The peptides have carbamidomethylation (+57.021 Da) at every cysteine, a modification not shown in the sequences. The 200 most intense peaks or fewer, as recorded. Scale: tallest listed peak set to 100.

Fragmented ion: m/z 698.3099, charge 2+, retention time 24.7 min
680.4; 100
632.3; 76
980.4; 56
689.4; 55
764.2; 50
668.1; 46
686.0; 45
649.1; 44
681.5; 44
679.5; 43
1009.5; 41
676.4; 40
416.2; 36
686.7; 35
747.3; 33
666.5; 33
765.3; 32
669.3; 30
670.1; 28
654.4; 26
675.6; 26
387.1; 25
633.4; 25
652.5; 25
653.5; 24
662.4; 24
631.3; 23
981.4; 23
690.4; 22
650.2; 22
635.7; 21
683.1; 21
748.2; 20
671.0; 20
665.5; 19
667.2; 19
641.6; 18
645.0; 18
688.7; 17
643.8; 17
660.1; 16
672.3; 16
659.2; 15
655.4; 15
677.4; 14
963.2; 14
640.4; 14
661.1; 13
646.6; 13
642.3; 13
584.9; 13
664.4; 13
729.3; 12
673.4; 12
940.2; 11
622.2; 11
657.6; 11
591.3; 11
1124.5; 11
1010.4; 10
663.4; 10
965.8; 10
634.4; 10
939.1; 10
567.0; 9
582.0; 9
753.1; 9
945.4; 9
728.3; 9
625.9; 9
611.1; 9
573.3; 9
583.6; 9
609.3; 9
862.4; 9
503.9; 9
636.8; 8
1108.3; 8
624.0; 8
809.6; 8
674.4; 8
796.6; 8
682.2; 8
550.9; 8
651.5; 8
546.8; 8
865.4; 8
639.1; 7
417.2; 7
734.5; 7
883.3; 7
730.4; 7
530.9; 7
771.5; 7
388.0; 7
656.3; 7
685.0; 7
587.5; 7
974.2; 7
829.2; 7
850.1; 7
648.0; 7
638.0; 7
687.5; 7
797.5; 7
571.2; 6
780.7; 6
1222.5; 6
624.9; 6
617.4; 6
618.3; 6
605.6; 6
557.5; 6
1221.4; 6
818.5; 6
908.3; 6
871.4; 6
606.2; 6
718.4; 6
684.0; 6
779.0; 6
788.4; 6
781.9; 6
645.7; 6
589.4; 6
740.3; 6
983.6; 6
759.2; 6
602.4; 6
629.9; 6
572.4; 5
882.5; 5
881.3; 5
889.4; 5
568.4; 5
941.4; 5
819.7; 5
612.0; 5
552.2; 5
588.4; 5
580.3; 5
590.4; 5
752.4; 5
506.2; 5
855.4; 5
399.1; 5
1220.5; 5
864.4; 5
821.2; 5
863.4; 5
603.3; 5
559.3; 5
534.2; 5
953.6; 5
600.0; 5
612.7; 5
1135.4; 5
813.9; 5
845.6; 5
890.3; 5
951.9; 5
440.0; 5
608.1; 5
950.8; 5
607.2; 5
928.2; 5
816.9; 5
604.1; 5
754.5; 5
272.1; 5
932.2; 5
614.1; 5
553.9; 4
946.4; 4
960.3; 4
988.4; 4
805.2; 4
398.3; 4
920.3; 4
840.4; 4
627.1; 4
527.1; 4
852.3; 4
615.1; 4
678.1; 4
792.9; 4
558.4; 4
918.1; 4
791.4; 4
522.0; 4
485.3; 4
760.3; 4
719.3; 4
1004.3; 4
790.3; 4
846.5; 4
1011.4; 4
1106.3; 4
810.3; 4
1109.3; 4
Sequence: RDDFDDTDQLR (confidence 99%)
Calculated monoisotopic mass: 1394.6062 Da
Mass error: -0.7 ppm
Matched intensity: 26%
Bonds covered: 7 of 10
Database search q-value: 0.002
Source protein: NEDD4 family-interacting protein 1 (Ndfip1, Q8R0W6)
Residues: 101-111
Stretches of unproven order: R1-D2, T7-D8, L10-R11
Peak annotations:
ion	m/z
b2	272.1
b3	387.1
b3 M+1	388.0
y3	416.2
y3 M+1	417.2
b4	534.2
y5	632.3
y5 M+1	633.4
b5	649.1
b5 M+1	650.2
parent-18^2	689.4
y6-18	729.3
y6-18 M+1	730.4
y6	747.3
y6 M+1	748.2
b6	764.2
b6 M+1	765.3
y7	862.4
y7 M+1	863.4
b8	980.4
b8 M+1	981.4
y8	1009.5
y8 M+1	1010.4
b9	1108.3
b9 M+1	1109.3
y9	1124.5

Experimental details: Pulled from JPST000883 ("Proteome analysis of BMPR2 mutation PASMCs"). Sample organism: Mus musculus. Conditions of this sample: material: pulmonary artery smooth muscle cells; genotype: BMPR2 mutant, PERK conditional knockout; treatment: hypoxia. Digestion protease: trypsin. Measured on Orbitrap Fusion ETD. Fragment tolerance: 0.5 m/z.